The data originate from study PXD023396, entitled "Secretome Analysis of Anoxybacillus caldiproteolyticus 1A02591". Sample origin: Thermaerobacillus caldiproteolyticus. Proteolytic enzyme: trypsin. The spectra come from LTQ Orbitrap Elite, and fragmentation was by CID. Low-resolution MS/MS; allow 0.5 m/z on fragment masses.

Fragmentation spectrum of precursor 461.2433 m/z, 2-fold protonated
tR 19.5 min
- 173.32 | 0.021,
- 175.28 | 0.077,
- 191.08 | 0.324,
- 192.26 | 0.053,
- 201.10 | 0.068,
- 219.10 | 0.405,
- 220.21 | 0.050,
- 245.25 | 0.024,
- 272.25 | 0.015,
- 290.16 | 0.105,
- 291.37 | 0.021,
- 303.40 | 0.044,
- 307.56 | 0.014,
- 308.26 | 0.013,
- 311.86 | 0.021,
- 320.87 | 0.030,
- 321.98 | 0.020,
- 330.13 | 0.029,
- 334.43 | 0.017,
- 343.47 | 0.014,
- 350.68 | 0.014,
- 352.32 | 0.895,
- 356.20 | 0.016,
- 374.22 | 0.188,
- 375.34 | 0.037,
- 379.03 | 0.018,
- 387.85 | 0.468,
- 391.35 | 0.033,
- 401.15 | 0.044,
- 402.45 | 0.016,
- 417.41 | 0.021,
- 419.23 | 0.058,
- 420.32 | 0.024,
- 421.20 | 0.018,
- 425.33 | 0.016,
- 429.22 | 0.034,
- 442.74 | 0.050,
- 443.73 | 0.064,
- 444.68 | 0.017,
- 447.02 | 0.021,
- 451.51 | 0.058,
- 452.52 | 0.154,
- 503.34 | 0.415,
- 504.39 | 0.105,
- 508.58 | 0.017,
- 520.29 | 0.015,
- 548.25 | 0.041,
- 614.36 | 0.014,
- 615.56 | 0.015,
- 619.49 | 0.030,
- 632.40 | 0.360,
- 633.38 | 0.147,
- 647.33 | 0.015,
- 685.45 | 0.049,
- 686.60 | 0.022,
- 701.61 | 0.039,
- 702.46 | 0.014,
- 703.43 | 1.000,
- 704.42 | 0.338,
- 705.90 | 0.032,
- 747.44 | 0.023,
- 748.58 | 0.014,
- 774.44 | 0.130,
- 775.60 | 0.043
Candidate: FAAEEAKR [0.99]
Theoretical neutral mass: 920.4716 Da
Share of listed intensity explained: 85%
Bonds covered: 6 of 7
Protein: Acyl-CoA reductase-like NAD-dependent aldehyde dehydrogenase (HNR31_002933, A0A7V9Z8R0)
Taxon: Thermaerobacillus caldiproteolyticus
Residues whose order the peaks leave open: A6-K7
What each peak is: y1+ (175.28), a2+ (191.08), b2-H2O+ (201.10), b2+ (219.10), b3+ (290.16), y6++ (352.32), y3+ (374.22), y3+ isotope (375.34), y7++ (387.85), b4-H2O+ (401.15), b4+ (419.23), parent-H2O++ (452.52), y4+ (503.34), y4+ isotope (504.39), b5+ (548.25), y5+ (632.40), y5+ isotope (633.38), y6-H2O+ (685.45), y6-H2O+ isotope (686.60), y6+ (703.43), y6+ isotope (704.42), b7+ (747.44), b7+ isotope (748.58), y7+ (774.44), y7+ isotope (775.60)